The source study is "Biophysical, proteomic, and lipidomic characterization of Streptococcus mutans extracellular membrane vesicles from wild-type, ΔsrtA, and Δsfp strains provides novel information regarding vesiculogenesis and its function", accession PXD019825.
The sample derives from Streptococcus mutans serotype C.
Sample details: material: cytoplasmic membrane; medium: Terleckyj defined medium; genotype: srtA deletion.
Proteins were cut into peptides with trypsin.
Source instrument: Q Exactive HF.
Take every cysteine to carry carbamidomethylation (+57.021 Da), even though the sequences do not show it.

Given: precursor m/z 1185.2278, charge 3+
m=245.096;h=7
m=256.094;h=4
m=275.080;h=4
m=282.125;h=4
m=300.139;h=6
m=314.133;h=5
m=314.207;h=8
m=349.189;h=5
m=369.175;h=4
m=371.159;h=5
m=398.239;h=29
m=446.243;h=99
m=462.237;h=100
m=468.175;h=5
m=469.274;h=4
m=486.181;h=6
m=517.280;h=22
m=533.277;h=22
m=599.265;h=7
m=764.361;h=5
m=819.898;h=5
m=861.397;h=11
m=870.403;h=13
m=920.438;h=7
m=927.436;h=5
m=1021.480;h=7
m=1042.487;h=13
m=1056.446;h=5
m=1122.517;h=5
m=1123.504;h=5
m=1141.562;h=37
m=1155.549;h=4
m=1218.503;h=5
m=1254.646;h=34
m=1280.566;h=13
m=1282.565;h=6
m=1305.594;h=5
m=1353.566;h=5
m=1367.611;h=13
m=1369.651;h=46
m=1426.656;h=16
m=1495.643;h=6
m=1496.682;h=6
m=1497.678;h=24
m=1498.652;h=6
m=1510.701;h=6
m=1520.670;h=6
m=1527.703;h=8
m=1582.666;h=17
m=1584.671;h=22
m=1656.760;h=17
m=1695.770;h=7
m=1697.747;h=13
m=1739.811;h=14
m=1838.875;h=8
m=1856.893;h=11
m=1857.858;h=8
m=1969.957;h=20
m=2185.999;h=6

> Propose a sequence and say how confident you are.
{"TIVFNTNHDVLDGTETVISGASCTTNCLAPM(+15.99)AK": "confident"}

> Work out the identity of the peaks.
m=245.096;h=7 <int(PM(+15.99))>
m=256.094;h=4 <?>
m=275.080;h=4 <int(NC)>
m=282.125;h=4 <?>
m=300.139;h=6 <?>
m=314.133;h=5 <?>
m=314.207;h=8 <b3>
m=349.189;h=5 <?>
m=369.175;h=4 <?>
m=371.159;h=5 <?>
m=398.239;h=29 <y4-CH4SO>
m=446.243;h=99 <?>
m=462.237;h=100 <y4>
m=468.175;h=5 <?>
m=469.274;h=4 <y5-CH4SO>
m=486.181;h=6 <?>
m=517.280;h=22 <?>
m=533.277;h=22 <y5>
m=599.265;h=7 <?>
m=764.361;h=5 <b14^2+>
m=819.898;h=5 <b15-H2O^2+>
m=861.397;h=11 <?>
m=870.403;h=13 <b16-H2O^2+>
m=920.438;h=7 <y8>
m=927.436;h=5 <?>
m=1021.480;h=7 <y9>
m=1042.487;h=13 <b9>
m=1056.446;h=5 <?>
m=1122.517;h=5 <y10>
m=1123.504;h=5 <?>
m=1141.562;h=37 <b10>
m=1155.549;h=4 <?>
m=1218.503;h=5 <?>
m=1254.646;h=34 <b11>
m=1280.566;h=13 <?>
m=1282.565;h=6 <y11>
m=1305.594;h=5 <y25-NH3^2+>
m=1353.566;h=5 <?>
m=1367.611;h=13 <?>
m=1369.651;h=46 <b12>
m=1426.656;h=16 <?>
m=1495.643;h=6 <?>
m=1496.682;h=6 <?>
m=1497.678;h=24 <y14>
m=1498.652;h=6 <?>
m=1510.701;h=6 <b14-NH3>
m=1520.670;h=6 <y15-CH4SO>
m=1527.703;h=8 <?>
m=1582.666;h=17 <?>
m=1584.671;h=22 <y15>
m=1656.760;h=17 <b15>
m=1695.770;h=7 <b32-NH3^2+>
m=1697.747;h=13 <y16>
m=1739.811;h=14 <b16-H2O>
m=1838.875;h=8 <b17-H2O>
m=1856.893;h=11 <b17>
m=1857.858;h=8 <?>
m=1969.957;h=20 <b18>
m=2185.999;h=6 <?>

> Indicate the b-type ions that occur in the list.
b3, b9, b10, b11, b12, b14, b15, b17 and b18.